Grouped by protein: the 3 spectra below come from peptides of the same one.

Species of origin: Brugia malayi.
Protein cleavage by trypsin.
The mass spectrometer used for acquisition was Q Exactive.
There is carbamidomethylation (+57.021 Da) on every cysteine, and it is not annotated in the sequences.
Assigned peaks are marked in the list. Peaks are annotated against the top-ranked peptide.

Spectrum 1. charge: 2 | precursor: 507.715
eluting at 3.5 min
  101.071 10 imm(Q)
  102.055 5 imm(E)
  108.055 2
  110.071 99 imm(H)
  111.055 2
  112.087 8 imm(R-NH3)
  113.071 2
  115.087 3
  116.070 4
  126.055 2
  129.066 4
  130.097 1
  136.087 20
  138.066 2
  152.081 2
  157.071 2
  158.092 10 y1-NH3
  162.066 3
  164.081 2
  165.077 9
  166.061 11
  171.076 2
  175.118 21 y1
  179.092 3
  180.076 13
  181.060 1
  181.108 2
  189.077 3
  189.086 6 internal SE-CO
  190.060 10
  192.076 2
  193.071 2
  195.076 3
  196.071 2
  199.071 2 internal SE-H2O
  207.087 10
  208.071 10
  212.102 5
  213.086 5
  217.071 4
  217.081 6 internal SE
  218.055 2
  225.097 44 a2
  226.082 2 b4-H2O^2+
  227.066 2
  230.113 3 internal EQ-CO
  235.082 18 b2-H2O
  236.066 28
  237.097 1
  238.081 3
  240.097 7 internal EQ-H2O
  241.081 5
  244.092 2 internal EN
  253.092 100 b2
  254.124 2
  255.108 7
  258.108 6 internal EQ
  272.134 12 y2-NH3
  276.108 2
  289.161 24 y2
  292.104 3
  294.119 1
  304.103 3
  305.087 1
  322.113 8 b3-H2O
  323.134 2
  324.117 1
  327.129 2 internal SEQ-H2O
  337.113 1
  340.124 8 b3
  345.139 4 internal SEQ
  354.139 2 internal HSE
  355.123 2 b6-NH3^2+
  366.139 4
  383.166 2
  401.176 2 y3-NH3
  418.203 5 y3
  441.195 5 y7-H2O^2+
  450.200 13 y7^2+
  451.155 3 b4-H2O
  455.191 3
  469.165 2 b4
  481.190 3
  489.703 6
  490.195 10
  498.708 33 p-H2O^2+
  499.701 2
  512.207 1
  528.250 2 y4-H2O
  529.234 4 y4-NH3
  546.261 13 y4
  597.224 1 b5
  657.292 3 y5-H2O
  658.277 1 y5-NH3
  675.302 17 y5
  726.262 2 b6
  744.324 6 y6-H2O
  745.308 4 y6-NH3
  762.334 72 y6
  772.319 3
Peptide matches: {"DHSEQENR": "99%"}

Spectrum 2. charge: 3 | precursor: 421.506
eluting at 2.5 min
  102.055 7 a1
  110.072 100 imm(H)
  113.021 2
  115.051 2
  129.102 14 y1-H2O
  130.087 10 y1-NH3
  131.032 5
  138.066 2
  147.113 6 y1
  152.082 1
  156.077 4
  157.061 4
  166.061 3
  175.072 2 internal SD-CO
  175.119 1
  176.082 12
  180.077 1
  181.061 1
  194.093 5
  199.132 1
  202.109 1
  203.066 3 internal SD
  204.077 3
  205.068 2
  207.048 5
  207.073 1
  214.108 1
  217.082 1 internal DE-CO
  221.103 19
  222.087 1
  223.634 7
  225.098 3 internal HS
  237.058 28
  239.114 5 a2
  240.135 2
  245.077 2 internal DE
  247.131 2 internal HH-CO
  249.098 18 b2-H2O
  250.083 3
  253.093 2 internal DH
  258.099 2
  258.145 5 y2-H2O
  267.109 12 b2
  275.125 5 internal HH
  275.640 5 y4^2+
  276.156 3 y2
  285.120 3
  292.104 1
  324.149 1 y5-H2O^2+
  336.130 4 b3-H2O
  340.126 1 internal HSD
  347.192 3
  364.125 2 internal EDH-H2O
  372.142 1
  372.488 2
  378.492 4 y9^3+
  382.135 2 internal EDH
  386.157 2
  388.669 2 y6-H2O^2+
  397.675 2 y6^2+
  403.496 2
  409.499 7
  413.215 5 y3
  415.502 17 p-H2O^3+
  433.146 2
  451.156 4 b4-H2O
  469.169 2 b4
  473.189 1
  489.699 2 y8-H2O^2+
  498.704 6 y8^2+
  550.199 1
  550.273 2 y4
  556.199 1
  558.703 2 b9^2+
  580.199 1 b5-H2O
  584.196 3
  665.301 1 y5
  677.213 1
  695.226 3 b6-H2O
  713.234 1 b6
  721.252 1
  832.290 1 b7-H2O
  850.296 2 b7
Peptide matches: {"EHSDEDHHEK": "99%"}

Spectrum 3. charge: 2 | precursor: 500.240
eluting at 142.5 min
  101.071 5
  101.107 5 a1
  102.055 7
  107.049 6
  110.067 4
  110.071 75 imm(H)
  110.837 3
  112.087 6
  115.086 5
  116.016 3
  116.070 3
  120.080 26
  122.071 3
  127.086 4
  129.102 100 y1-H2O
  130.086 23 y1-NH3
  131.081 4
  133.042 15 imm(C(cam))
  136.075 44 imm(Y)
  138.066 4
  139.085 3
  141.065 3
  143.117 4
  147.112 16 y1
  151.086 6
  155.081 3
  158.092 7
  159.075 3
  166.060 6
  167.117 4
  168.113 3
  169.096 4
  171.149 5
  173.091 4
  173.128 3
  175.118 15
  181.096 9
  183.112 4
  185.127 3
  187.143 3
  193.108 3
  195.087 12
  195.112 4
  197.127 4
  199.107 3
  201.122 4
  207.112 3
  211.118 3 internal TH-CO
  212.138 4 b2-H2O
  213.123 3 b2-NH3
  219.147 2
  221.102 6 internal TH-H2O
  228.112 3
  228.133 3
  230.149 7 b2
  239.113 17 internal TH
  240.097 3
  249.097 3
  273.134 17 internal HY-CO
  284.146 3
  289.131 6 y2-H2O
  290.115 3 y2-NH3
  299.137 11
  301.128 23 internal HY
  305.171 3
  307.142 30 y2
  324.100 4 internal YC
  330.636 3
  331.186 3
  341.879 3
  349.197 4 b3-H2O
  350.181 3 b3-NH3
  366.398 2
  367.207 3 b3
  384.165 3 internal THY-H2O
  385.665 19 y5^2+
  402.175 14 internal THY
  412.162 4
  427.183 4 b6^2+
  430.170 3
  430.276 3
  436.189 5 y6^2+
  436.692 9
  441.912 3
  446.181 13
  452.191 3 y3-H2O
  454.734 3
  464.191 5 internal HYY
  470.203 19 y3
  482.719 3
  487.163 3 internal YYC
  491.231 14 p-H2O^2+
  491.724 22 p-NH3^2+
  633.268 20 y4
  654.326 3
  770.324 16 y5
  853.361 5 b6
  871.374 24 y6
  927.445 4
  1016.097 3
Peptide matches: {"KTHYYCK": "99%"}

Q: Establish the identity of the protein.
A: BMA-NLP-16, isoform c (Bma-nlp-16, A0A1I9G1J4).

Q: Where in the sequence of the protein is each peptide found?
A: DHSEQENR (32-39), EHSDEDHHEK (81-90), KTHYYCK (91-97).

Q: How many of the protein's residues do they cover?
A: 25 of 234 residues; coverage 11%.